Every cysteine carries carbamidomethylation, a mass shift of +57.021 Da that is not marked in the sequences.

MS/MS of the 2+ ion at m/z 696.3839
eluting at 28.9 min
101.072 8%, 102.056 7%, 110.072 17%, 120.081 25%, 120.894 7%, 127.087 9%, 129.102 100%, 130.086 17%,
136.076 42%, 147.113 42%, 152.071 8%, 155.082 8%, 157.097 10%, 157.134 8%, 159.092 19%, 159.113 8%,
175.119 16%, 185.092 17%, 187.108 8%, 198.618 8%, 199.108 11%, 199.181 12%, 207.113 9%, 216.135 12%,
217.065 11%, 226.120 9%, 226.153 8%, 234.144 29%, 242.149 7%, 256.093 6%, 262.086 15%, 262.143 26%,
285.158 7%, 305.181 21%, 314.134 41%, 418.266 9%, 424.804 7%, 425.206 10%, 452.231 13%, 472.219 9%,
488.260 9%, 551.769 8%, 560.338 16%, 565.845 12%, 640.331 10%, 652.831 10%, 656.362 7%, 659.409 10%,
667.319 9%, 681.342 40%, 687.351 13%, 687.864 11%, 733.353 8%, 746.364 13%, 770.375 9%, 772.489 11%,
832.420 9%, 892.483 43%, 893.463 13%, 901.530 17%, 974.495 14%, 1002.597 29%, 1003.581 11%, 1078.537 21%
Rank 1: M(ox)NKTELVAAIASK, probability 99%
Precursor error: +3.0 ppm; Explained intensity: 41%; Bonds covered: 11 of 12; From protein: DNA-binding protein HU (hup, B0MEU3); Protein positions: 1-13
Peaks accounted for:
129.102 → y1-H2O
147.113 → y1
1002.597 → y10
234.144 → y2
305.181 → y3
130.086 → y1-NH3
901.530 → y9
560.338 → y6
262.086 → b2
974.495 → b9
452.231 → b8²⁺
565.845 → y11²⁺
216.135 → y2-H2O
772.489 → y8
687.864 → precursor-NH3²⁺
659.409 → y7
418.266 → y4
832.420 → b7
733.353 → b6
242.149 → internal VAA
102.056 → imm(E)

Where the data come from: Species in the dataset: Anaerostipes caccae and Pseudoramibacter alactolyticus. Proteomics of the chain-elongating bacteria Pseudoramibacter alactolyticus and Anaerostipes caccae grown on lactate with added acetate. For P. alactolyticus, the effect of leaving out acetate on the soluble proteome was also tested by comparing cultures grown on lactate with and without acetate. Sample conditions: material: cells; time: mid-exponential phase. Protein digestion was performed with trypsin. The mass spectrometer used was Q Exactive, with HCD as the fragmentation method.